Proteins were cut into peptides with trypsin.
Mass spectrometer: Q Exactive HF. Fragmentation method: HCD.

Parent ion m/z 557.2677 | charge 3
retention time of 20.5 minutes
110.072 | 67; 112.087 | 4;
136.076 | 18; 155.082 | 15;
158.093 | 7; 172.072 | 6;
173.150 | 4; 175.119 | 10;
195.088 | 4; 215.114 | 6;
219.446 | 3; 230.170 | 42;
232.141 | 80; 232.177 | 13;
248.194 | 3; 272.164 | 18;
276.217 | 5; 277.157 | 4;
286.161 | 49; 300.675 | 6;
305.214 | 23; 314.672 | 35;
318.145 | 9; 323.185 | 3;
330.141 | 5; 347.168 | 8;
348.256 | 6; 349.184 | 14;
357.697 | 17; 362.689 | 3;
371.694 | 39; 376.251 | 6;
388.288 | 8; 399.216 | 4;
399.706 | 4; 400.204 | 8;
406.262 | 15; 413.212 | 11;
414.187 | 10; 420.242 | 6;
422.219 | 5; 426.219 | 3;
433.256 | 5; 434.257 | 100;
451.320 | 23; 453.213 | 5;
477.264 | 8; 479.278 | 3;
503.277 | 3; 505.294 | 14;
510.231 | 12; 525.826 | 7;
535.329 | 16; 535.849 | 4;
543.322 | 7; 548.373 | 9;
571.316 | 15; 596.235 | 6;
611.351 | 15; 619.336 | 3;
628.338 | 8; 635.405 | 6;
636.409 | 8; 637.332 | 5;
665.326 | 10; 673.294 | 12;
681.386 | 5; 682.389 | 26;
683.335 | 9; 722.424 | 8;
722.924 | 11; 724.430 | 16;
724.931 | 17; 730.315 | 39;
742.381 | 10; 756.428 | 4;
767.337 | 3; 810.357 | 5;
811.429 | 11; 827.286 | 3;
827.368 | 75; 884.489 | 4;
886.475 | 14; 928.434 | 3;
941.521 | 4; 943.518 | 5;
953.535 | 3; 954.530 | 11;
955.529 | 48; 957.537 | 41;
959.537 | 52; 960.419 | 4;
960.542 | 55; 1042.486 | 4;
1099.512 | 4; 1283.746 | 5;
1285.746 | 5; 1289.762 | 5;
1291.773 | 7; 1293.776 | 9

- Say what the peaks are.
  175.12 -> y(1) | 232.14 -> y(2) | 347.17 -> y(3) | 510.23 -> y(4) | 673.29 -> y(5) | 730.32 -> y(6) | 827.37 -> y(7) | 414.19 -> y(7)++ | 434.26 -> b(1) | 571.32 -> b(2) | 286.16 -> b(2)++ | 628.34 -> b(3) | 314.67 -> b(3)++ | 742.38 -> b(4) | 371.69 -> b(4)++ | 422.22 -> b(5)++ | 158.09 -> y(1)-NH3 | 215.11 -> y(2)-NH3 | 330.14 -> y(3)-NH3 | 277.16 -> b(2)-H2O++ | 362.69 -> b(4)-H2O++ | 413.21 -> b(5)-H2O++ | 406.26 -> a(1) | 543.32 -> a(2) | 155.08 -> int(PG) | 172.07 -> int(GN) | 195.09 -> int(HG) | 318.15 -> int(PGY) | 596.24 -> int(PGYYD) | 110.07 -> immonium H | 112.09 -> immonium R-NH3 | 136.08 -> immonium Y | 305.21 -> tag ion

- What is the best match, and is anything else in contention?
  (tmtpro)-EHGNTPGYYDGR
Assignment confidence: 99%
Other candidates: n/a

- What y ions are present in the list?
  y1, y2, y3, y4, y5, y6 and y7.

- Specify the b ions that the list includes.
  b1, b2, b3, b4 and b5.

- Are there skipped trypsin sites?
  None were missed.